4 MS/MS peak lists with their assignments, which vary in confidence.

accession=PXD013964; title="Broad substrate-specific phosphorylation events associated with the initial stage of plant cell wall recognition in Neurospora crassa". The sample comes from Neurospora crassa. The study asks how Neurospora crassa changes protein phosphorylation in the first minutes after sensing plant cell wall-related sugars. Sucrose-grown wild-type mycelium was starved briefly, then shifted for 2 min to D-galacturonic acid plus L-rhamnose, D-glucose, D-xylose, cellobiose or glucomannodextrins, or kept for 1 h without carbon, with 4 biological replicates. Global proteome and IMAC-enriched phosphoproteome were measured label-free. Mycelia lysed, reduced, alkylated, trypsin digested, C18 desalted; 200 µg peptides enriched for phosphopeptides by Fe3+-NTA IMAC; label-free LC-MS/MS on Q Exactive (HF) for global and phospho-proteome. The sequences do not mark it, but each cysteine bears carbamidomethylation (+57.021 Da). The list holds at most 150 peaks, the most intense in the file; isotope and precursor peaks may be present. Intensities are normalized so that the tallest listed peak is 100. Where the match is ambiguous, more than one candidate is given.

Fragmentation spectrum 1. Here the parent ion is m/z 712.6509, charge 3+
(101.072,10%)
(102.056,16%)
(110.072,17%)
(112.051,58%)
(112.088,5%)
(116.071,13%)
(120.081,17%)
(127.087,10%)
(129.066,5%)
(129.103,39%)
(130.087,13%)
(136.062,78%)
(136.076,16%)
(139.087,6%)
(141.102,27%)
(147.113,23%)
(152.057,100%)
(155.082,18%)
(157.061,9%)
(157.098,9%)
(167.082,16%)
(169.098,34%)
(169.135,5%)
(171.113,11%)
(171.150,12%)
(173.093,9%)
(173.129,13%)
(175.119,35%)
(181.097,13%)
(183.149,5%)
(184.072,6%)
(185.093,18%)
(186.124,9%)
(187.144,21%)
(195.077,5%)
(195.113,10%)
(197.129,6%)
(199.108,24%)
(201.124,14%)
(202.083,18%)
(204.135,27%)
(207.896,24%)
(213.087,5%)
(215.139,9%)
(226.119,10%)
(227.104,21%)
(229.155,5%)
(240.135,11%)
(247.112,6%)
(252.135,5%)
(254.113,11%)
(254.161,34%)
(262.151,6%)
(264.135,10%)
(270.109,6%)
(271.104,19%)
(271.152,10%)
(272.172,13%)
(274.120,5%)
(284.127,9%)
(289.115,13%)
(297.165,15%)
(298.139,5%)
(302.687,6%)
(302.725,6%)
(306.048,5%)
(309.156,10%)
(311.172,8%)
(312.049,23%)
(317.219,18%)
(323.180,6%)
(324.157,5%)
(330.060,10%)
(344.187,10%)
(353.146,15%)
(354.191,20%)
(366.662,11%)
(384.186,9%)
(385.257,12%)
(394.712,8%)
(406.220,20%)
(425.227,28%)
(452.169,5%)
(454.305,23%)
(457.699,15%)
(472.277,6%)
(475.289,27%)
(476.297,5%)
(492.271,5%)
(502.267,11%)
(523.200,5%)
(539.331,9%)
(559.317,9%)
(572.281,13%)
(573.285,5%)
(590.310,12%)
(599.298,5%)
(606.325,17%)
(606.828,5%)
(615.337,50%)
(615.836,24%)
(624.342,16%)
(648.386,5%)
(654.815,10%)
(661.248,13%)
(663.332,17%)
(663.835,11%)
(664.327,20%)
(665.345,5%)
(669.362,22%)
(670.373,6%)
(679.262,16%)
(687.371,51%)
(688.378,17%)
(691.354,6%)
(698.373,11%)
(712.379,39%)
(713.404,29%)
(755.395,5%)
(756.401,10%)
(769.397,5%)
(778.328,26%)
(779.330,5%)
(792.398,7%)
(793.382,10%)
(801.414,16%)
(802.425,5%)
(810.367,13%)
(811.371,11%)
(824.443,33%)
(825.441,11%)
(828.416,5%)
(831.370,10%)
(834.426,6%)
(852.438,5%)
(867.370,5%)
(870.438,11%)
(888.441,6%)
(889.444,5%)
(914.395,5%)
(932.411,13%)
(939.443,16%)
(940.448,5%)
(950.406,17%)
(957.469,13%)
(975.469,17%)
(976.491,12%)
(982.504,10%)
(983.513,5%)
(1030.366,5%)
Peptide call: RNT(ph)ASS(ph)VATLSSNPDGTLGK - long shot / RNT(ph)AS(ph)SVATLSSNPDGTLGK - long shot / RNTAS(ph)S(ph)VATLSSNPDGTLGK - long shot / RNT(ph)ASSVAT(ph)LSSNPDGTLGK - long shot
Peak labels (top candidate): 147.11 = y1+, 204.14 = y2+, 317.22 = y3+, 475.29 = y5+, 590.31 = y6+, 687.37 = y7+, 344.19 = y7++, 801.41 = y8+, 888.44 = y9+, 975.47 = y10+, 271.15 = b2+, 452.17 = b3+, 523.20 = b4+, 129.10 = y1-H2O+, 130.09 = y1-NH3+, 186.12 = y2-H2O+, 201.12 = y4-NH3++, 669.36 = y7-H2O+, 870.44 = y9-H2O+, 957.47 = y10-H2O+, 354.19 = b3-H3PO4+, 425.23 = b4-H3PO4+, 679.26 = b6-H3PO4+, 778.33 = b7-H3PO4+, 950.41 = b9-H3PO4+, 1030.37 = b9-H2O+, 270.11 = PDG internal, 271.10 = SSN-H2O internal, 289.12 = SSN internal, 112.09 = R-NH3 immonium, 476.30 = y5+ M+1, 670.37 = y7-H2O+ M+1, 688.38 = y7+ M+1, 779.33 = b7-H3PO4+ M+1, 802.43 = y8+ M+1, 889.44 = y9+ M+1

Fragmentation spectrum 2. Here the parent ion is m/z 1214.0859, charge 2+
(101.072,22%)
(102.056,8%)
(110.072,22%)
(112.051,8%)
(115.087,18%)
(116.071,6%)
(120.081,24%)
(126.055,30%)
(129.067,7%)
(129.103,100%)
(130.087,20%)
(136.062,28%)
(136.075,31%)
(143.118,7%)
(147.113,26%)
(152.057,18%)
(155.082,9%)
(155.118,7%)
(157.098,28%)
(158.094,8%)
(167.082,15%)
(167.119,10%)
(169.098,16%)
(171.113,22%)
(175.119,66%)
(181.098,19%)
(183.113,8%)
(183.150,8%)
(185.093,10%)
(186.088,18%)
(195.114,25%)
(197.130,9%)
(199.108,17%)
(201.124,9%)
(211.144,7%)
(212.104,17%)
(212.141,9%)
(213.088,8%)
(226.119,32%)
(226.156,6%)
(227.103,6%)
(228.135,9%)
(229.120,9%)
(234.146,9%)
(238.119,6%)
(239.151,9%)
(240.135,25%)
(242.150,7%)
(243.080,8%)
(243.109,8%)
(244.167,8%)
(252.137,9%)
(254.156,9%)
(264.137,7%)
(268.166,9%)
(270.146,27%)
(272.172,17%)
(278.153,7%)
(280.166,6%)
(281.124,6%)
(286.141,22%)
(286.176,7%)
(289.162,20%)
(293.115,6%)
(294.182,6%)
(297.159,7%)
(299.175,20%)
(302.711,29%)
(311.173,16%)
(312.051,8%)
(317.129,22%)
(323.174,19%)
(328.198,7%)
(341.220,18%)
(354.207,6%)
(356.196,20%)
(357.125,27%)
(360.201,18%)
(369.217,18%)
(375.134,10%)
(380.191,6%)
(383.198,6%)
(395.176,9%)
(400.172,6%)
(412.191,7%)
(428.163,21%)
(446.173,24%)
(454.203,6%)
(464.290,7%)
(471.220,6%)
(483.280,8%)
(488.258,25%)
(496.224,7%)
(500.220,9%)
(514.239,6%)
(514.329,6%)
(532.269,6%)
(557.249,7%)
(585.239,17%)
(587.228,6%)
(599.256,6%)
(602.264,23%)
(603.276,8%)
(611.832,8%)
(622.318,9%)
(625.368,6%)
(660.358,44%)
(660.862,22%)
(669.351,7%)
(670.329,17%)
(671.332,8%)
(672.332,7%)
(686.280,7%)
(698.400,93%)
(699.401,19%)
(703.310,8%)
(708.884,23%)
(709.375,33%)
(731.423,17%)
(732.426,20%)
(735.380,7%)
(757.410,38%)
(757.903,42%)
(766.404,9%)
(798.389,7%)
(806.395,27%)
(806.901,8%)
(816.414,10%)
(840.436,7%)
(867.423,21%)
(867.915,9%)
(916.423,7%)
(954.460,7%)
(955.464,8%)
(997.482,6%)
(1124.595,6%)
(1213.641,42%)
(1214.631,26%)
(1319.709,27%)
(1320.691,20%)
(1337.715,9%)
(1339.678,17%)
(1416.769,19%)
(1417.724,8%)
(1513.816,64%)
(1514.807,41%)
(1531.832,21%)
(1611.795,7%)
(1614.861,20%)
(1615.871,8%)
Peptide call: GVEMNAITPPPPSSALS(ph)PLGAAGGR - very likely / GVEMNAITPPPPSS(ph)ALSPLGAAGGR - long shot
Molecular formula: C101H168N29O36PS | Order not shown by the fragments: G1-V2, M4-A6, I7-T8, P9-S17, P18-L19, G20-A21
Peak labels (top candidate): 175.12 = y1+, 289.16 = y3+, 360.20 = y4+, 488.26 = y6+, 698.40 = y8+, 1611.80 = y17+, 806.40 = y17++, 157.10 = b2+, 286.14 = b3+, 602.26 = b6+, 816.41 = b8+, 158.09 = y1-NH3+, 603.28 = y13-H2O++, 611.83 = y14-H3PO4++, 1319.71 = y15-H3PO4+, 660.36 = y15-H3PO4++, 1416.77 = y16-H3PO4+, 708.88 = y16-H3PO4++, 1513.82 = y17-H3PO4+, 757.41 = y17-H3PO4++, 1614.86 = y18-H3PO4+, 997.48 = y21-NH3++, 585.24 = b6-NH3+, 798.39 = b8-H2O+, 129.10 = a2+, 186.09 = AGG internal, 242.15 = LGA internal, 268.17 = PLG internal, 286.18 = AIT internal, 299.18 = NAI internal, 317.13 = MNA internal, 357.13 = EMN-H2O internal, 375.13 = EMN internal, 446.17 = EMNA internal, 102.06 = E immonium, 660.86 = y15-H3PO4++ M+1, 699.40 = y8+ M+1, 709.38 = y16-H3PO4++ M+1, 757.90 = y17-H3PO4++ M+1, 806.90 = y17++ M+1, 1320.69 = y15-H3PO4+ M+1, 1514.81 = y17-H3PO4+ M+1, 1615.87 = y18-H3PO4+ M+1

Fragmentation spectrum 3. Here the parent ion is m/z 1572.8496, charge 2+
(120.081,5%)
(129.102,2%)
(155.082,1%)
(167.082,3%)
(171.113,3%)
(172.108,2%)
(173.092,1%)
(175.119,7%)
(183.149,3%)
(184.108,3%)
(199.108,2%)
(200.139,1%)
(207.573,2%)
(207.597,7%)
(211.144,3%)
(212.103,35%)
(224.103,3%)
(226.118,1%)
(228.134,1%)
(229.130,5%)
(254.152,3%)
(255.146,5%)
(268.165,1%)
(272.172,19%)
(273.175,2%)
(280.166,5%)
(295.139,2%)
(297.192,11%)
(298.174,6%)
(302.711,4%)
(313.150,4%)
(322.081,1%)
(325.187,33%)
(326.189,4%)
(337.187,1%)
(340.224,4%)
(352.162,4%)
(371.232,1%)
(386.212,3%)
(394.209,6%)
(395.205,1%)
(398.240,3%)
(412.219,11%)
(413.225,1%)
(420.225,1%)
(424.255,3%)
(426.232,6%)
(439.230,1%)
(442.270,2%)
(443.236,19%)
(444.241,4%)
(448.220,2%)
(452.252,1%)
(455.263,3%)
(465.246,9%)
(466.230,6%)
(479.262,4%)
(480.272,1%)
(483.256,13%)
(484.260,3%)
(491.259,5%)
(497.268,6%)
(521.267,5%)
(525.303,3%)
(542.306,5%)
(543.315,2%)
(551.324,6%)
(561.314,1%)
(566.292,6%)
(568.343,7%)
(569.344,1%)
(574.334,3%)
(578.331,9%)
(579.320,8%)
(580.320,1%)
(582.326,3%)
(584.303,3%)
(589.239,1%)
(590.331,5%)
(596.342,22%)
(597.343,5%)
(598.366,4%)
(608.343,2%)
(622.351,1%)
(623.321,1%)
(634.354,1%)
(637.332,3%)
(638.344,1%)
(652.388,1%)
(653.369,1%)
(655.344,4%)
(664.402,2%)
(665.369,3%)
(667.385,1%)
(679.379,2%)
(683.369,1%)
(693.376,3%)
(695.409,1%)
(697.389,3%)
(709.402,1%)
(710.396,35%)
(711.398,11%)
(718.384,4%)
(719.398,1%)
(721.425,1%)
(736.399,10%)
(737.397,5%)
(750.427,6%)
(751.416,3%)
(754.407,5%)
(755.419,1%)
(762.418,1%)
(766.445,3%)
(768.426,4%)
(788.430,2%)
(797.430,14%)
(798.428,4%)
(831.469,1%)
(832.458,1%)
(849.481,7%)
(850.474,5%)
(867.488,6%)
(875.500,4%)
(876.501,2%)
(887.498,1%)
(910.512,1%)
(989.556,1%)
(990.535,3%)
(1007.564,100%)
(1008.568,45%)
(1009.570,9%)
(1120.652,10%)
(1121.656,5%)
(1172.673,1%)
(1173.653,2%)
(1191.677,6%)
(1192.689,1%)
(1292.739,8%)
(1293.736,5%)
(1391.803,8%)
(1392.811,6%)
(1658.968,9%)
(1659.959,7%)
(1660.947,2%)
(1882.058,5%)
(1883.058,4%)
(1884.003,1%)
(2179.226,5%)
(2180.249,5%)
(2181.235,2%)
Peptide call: unknown

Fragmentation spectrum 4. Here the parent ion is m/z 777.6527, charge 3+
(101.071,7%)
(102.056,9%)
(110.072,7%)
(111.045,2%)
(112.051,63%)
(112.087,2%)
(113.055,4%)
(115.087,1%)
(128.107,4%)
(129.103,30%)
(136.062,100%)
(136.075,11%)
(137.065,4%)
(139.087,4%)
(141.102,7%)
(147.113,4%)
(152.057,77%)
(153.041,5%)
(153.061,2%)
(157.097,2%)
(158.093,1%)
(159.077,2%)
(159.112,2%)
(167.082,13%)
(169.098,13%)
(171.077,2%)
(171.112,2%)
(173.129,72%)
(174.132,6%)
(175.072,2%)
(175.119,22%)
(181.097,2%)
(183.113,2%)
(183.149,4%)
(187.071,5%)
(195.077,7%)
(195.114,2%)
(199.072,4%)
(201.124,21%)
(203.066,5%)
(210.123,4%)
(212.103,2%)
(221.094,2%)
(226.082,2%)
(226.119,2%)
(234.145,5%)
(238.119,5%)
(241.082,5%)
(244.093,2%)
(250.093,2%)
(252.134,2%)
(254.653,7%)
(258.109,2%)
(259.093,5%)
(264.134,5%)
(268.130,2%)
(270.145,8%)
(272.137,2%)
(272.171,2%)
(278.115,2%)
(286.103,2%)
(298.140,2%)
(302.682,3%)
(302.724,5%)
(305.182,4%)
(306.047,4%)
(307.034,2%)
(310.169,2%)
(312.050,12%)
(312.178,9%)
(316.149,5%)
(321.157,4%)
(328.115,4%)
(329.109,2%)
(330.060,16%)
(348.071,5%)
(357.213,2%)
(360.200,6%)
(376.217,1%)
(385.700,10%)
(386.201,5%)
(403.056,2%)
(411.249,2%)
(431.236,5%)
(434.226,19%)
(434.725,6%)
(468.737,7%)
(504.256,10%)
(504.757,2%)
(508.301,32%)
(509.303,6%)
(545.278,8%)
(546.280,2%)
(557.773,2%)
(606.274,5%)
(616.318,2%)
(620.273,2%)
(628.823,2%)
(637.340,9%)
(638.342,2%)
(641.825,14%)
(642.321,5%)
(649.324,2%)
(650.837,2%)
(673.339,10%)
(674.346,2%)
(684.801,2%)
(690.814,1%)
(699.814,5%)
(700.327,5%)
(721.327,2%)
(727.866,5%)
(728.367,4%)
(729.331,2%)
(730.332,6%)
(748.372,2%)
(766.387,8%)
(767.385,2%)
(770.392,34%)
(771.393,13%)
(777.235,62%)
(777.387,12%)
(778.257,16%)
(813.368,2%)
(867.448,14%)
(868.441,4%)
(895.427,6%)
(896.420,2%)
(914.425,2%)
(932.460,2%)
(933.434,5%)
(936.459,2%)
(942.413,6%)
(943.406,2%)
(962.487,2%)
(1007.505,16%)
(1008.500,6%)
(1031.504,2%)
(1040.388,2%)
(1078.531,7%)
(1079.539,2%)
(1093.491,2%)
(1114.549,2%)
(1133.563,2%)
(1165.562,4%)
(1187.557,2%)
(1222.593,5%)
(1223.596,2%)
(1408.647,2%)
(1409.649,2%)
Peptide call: TVDSDSGYGEGSAAS(ph)PPGANAANR - near certain
Molecular formula: C90H140N29O42P | Order not shown by the fragments: T1-V2, S4-S15, A22-N23
Peak labels: 175.12 = y1+, 360.20 = y3+, 431.24 = y4+, 545.28 = y5+, 616.32 = y6+, 673.34 = y7+, 770.39 = y8+, 385.70 = y8++, 867.45 = y9+, 434.23 = y9++, 201.12 = b2+, 316.15 = b3+, 158.09 = y1-NH3+, 272.14 = y2-NH3+, 936.46 = y10-H3PO4+, 468.74 = y10-H3PO4++, 1007.51 = y11-H3PO4+, 504.26 = y11-H3PO4++, 1078.53 = y12-H3PO4+, 1165.56 = y13-H3PO4+, 1222.59 = y14-H3PO4+, 1408.65 = y16-H3PO4+, 183.11 = b2-H2O+, 298.14 = b3-H2O+, 173.13 = a2+, 226.08 = GEG-H2O internal, 226.12 = PGA internal, 244.09 = GEG internal, 252.13 = PPG internal, 278.12 = GYG internal, 102.06 = E immonium, 112.09 = R-NH3 immonium, 136.08 = Y immonium, 174.13 = a2+ M+1, 386.20 = y8++ M+1, 434.73 = y9++ M+1, 504.76 = y11-H3PO4++ M+1, 546.28 = y5+ M+1, 674.35 = y7+ M+1, 771.39 = y8+ M+1, 868.44 = y9+ M+1, 1008.50 = y11-H3PO4+ M+1, 1079.54 = y12-H3PO4+ M+1, 1223.60 = y14-H3PO4+ M+1, 1409.65 = y16-H3PO4+ M+1